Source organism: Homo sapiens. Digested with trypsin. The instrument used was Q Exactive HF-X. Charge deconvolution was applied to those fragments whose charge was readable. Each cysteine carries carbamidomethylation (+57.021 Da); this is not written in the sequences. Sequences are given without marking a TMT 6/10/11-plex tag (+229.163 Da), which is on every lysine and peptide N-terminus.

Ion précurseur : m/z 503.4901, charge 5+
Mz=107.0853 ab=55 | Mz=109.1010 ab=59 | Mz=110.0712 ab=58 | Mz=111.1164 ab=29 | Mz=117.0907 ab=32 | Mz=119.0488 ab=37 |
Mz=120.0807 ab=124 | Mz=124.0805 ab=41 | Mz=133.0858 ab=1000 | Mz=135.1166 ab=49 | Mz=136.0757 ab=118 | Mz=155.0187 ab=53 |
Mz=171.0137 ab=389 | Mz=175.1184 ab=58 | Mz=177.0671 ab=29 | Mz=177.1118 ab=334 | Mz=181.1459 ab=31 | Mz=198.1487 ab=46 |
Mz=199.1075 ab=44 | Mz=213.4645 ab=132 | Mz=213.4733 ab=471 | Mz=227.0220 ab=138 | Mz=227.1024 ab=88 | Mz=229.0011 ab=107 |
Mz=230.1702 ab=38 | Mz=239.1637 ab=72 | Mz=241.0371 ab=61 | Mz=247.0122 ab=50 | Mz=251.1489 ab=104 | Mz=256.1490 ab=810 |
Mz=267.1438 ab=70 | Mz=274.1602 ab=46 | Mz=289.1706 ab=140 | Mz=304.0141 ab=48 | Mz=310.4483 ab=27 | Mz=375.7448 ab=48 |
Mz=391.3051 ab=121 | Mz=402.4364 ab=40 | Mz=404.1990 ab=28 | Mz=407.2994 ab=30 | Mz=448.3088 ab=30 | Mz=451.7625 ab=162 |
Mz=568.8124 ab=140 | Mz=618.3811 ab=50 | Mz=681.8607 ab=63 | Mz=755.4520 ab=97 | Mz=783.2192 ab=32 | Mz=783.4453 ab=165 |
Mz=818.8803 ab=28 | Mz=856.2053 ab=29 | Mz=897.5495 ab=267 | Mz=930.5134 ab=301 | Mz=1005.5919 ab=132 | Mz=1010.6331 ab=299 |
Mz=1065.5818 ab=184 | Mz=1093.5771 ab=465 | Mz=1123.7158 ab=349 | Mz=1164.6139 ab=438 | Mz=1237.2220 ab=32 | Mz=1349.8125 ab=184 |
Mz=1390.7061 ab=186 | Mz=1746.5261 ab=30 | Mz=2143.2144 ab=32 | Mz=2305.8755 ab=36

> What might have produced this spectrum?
{"RHPYFYAPELLFFAKR": "99%"}

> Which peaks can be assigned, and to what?
175.1184 y1 +R; 375.7448 y4++ +FAK; 897.5495 y5 +F; 1010.6331 y6 +L; 1123.7158 y7 +L; 1349.8125 y9 +PE; 783.4453 b4; 930.5134 b5 +F; 1093.5771 b6 +Y; 1164.6139 b7 +A; 1390.7061 b9 +PE; 755.4520 a4; 1065.5818 a6; 110.0712 H immonium; 120.0807 F immonium; 136.0757 Y immonium; 230.1702 whole tag

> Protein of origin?
Albumin (ALB, P02768), residues 169 to 184.

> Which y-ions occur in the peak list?
y1, y4, y5, y6, y7 and y9.